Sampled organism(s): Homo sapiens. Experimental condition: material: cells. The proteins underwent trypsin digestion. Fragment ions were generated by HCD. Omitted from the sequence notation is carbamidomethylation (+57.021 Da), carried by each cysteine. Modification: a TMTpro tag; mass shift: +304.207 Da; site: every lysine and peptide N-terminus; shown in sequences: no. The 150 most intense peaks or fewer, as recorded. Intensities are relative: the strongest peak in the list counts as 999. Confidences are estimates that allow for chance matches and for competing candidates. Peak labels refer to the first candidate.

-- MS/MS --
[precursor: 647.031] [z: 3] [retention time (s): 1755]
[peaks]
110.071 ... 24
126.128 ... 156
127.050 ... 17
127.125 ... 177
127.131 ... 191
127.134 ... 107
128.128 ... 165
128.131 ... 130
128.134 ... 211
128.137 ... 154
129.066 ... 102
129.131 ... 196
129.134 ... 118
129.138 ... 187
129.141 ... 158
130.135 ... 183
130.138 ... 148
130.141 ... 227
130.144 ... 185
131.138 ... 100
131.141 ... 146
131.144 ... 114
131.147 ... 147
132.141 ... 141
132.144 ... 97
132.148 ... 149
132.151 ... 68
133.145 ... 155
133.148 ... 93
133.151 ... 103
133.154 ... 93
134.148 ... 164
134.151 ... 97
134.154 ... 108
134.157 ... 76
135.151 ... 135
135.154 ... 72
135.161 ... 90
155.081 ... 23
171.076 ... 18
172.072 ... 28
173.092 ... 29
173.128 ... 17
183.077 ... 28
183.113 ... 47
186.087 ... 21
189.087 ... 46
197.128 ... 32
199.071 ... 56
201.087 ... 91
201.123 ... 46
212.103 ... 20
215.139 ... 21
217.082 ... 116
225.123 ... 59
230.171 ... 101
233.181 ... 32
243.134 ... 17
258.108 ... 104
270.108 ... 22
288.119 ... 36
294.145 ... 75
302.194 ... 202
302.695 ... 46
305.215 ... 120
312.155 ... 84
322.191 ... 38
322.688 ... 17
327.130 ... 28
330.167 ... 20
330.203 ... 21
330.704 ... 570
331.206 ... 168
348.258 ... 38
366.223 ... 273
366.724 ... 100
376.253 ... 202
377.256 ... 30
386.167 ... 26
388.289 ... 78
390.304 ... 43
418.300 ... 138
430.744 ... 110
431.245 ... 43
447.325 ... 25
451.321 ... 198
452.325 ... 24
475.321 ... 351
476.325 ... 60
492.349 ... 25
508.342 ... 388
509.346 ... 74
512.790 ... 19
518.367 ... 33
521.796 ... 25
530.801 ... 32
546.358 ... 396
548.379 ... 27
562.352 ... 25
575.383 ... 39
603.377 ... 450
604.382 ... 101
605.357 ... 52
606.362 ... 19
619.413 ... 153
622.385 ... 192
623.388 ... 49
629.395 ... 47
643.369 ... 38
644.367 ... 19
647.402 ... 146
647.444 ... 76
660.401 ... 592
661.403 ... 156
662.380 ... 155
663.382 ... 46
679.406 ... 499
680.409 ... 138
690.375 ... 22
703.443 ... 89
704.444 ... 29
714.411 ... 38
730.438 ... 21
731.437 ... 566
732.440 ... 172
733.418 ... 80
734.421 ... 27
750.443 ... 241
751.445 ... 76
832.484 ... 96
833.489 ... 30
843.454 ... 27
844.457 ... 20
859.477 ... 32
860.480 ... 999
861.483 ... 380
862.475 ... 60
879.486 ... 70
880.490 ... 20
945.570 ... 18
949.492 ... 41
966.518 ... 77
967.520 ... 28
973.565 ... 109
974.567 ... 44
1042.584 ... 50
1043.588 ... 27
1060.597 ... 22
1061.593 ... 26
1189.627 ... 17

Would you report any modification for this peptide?
Modifications to report: none.

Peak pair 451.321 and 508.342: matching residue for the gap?
Spacing 57.021 -> glycine (G), residue mass 57.021.

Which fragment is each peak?
y1 = 451.321; y2 = 508.342; y3 = 622.385; y4 = 679.406; y5 = 750.443; y6 = 879.486; y7 = 966.518; b1 = 376.253; b2 = 475.321; b3 = 603.377; b4 = 660.401; b5 = 731.437; b6 = 860.480; b7 = 973.565; b8 = 1060.597; y3-NH3 = 605.357; y4-NH3 = 662.380; y5-NH3 = 733.418; y7-NH3 = 949.492; y8-H2O = 1061.593; b4-NH3 = 643.369; b5-NH3 = 714.411; b6-NH3 = 843.454; b8-H2O = 1042.584; a1 = 348.258; a2 = 447.325; a3 = 575.383; a5 = 703.443; a6 = 832.484; a7 = 945.570; int. GA = 129.066; int. GN = 172.072; int. AE-CO = 173.092; int. LS-CO = 173.128; int. AE-H2O = 183.077; int. LS-H2O = 183.113; int. QG = 186.087; int. SE-CO = 189.087; int. SE-H2O = 199.071; int. AE = 201.087; int. LS = 201.123; int. EL-CO = 215.139; int. SE = 217.082; int. EL-H2O = 225.123; int. EL = 243.134; int. GAE = 258.108; int. SEA-H2O = 270.108; int. SEA = 288.119; int. ELS-H2O = 312.155; int. ELS = 330.167; int. QGAE = 386.167; cleaved tag = 305.215; tag reporter = 126.128; tag reporter = 127.125; tag reporter = 127.131; tag reporter = 127.134; tag reporter = 128.128; tag reporter = 128.131; tag reporter = 128.134; tag reporter = 128.137; tag reporter = 129.131; tag reporter = 129.134; tag reporter = 129.138; tag reporter = 129.141; tag reporter = 130.135; tag reporter = 130.138; tag reporter = 130.141; tag reporter = 130.144; tag reporter = 131.138; tag reporter = 131.141; tag reporter = 131.144; tag reporter = 131.147; tag reporter = 132.141; tag reporter = 132.144; tag reporter = 132.148; tag reporter = 132.151; tag reporter = 133.145; tag reporter = 133.148; tag reporter = 133.151; tag reporter = 133.154; tag reporter = 134.148; tag reporter = 134.151; tag reporter = 134.154; tag reporter = 134.157; tag reporter = 135.151; tag reporter = 135.154; tag reporter = 135.161; b1 13C = 377.256; y1 13C = 452.325; b2 13C = 476.325; y2 13C = 509.346; b3 13C = 604.382; y3-NH3 13C = 606.362; y3 13C = 623.388; b4 13C = 661.403; y4-NH3 13C = 663.382; y4 13C = 680.409; a5 13C = 704.444; b5 13C = 732.440; y5-NH3 13C = 734.421; y5 13C = 751.445; a6 13C = 833.489; b6-NH3 13C = 844.457; b6 13C = 861.483; y6 13C = 880.490; y7 13C = 967.520; b7 13C = 974.567; b8-H2O 13C = 1043.588

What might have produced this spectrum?
AVQGAELSEAGNGK [99%]

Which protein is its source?
Zinc finger ZZ-type and EF-hand domain-containing protein 1 (ZZEF1, O43149), residues 1994 to 2007.

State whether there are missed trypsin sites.
Missed sites: 0.

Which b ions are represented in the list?
b1, b2, b3, b4, b5, b6, b7 and b8.